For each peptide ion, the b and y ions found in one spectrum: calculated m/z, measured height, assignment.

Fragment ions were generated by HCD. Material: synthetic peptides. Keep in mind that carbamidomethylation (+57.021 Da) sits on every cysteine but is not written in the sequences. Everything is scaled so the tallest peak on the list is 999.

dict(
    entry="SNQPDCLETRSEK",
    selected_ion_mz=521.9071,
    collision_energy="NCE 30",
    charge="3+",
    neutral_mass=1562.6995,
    ions={147.1128: (40, "y1"), 202.0822: (150, "b2"), 310.6718: (30, "y5^2"), 330.1408: (60, "b3"), 375.1931: (30, "y6^2"), 431.7351: (20, "y7^2"), 511.7504: (140, "y8^2"), 519.2885: (10, "y4"), 569.2639: (120, "y9^2"), 617.7902: (999, "y10^2"), 620.3362: (50, "y5"), 681.8195: (60, "y11^2"), 738.8410: (10, "y12^2"), 749.3788: (60, "y6"), 862.4629: (30, "y7"), 1022.4935: (30, "y8"), 1137.5205: (20, "y9")}
)

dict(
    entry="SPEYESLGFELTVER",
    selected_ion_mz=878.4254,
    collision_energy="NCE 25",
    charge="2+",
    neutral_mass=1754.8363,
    ions={175.1190: (60, "y1"), 185.0921: (120, "b2"), 304.1616: (80, "y2"), 314.1347: (300, "b3"), 403.2299: (70, "y3"), 477.1980: (160, "b4"), 504.2776: (120, "y4"), 606.2406: (270, "b5"), 617.3617: (120, "y5"), 693.2726: (110, "b6"), 721.8618: (30, "y12^2"), 746.4043: (180, "y6"), 806.3567: (120, "b7"), 834.9094: (170, "y14^2"), 863.3781: (50, "b8"), 893.4727: (220, "y7"), 950.4942: (999, "y8"), 1010.4465: (40, "b9"), 1063.5782: (250, "y9"), 1139.4891: (40, "b10"), 1150.6102: (569, "y10"), 1252.5732: (30, "b11"), 1279.6528: (400, "y11"), 1442.7162: (250, "y12"), 1571.7588: (90, "y13"), 1581.7319: (20, "b14")}
)

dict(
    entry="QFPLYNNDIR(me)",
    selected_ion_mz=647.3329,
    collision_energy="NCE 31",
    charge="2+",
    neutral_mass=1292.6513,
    ions={189.1346: (50, "y1"), 276.1343: (100, "b2"), 302.2187: (130, "y2"), 373.1870: (20, "b3"), 417.2456: (20, "y3"), 461.2431: (10, "y7^2"), 509.7694: (509, "y8^2"), 531.2885: (60, "y4"), 583.3036: (40, "y9^2"), 645.3315: (250, "y5"), 808.3948: (460, "y6"), 921.4789: (190, "y7"), 1018.5316: (999, "y8")}
)

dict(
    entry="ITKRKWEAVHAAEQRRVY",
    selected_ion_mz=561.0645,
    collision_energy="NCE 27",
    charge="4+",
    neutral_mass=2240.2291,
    ions={182.0812: (149, "y1"), 215.1390: (85, "b2"), 314.2187: (64, "b5^2"), 361.2088: (744, "y5^2"), 377.2002: (191, "y9^3"), 407.2583: (128, "b6^2"), 410.2230: (42, "y10^3"), 433.9021: (85, "y11^3"), 461.2487: (42, "y7^2"), 471.7796: (234, "b7^2"), 496.7672: (191, "y8^2"), 507.2982: (149, "b8^2"), 538.9427: (106, "y13^3"), 550.3021: (191, "b14^3"), 565.2967: (680, "y9^2"), 581.6411: (42, "y14^3"), 614.8309: (213, "y10^2"), 625.3618: (106, "b10^2"), 627.4301: (64, "b5"), 633.6747: (64, "y15^3"), 650.3495: (298, "y11^2"), 660.8804: (42, "b11^2"), 676.3730: (723, "y16^3"), 696.3989: (42, "b12^2"), 710.0556: (999, "y17^3"), 714.8707: (170, "y12^2"), 760.9202: (276, "b13^2"), 807.9104: (64, "y13^2")}
)

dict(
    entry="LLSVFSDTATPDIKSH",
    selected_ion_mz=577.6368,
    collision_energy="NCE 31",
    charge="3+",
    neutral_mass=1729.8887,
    ions={156.0768: (450, "y1"), 227.1754: (669, "b2"), 242.6475: (20, "y4^2"), 243.1088: (200, "y2"), 314.2074: (180, "b3"), 348.6874: (440, "y6^2"), 371.2037: (250, "y3"), 399.2112: (110, "y7^2"), 413.2758: (20, "b4"), 484.2878: (200, "y4"), 485.2536: (30, "y9^2"), 542.7671: (50, "y10^2"), 586.2831: (150, "y11^2"), 599.3148: (110, "y5"), 659.8173: (370, "y12^2"), 696.3675: (999, "y6"), 709.3515: (50, "y13^2"), 752.8676: (240, "y14^2"), 762.4033: (10, "b7"), 788.4169: (20, "b15^2"), 797.4152: (300, "y7"), 863.4509: (10, "b8"), 868.4523: (150, "y8"), 934.4880: (10, "b9"), 969.5000: (110, "y9"), 1084.5270: (80, "y10"), 1171.5590: (140, "y11"), 1318.6273: (60, "y12")}
)